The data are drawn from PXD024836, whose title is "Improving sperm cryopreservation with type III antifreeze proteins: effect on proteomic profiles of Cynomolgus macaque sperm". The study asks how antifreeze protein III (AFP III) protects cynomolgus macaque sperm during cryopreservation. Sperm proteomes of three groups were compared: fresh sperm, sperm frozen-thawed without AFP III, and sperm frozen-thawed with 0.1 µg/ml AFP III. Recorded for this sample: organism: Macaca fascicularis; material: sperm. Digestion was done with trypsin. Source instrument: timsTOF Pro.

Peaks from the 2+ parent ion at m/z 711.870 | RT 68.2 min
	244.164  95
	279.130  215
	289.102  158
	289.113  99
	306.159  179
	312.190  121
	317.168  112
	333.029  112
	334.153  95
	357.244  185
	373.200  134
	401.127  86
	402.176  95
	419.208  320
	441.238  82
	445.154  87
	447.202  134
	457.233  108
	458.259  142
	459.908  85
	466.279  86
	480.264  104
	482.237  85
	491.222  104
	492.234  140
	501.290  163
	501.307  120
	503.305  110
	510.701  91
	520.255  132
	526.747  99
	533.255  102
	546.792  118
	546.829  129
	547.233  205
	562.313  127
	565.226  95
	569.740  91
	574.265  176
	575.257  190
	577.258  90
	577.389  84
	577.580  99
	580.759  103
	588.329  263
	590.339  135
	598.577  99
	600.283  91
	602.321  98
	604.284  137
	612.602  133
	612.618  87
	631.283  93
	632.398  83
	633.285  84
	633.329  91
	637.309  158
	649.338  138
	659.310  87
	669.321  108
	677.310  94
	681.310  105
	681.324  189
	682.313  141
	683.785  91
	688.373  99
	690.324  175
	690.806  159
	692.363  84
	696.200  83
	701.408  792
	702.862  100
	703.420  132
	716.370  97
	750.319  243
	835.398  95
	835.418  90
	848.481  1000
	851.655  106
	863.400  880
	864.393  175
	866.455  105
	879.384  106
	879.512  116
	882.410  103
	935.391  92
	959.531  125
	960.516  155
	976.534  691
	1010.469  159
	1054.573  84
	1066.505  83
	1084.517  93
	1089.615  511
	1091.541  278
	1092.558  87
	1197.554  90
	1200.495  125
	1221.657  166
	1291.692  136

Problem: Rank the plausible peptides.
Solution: MAMLQFISSGLPK
Estimated confidence: very high, 99%

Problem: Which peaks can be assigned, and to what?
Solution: 244.164 is y2 +PK; 357.244 is y3 +L; 501.307 is y5 +SG; 588.329 is y6 +S; 701.408 is y7 +I; 848.481 is y8 +F; 976.534 is y9 +Q; 1089.615 is y10 +L; 1291.692 is y12 +AM; 447.202 is b4; 575.257 is b5 +Q; 835.418 is b7 +FI; 1066.505 is b10 +SSG; 959.531 is y9-NH3; 480.264 is y9-NH3 2+; 602.321 is y11-NH3 2+; 419.208 is a4; 702.862 is parent-H2O 2+; 520.255 is int. MLQF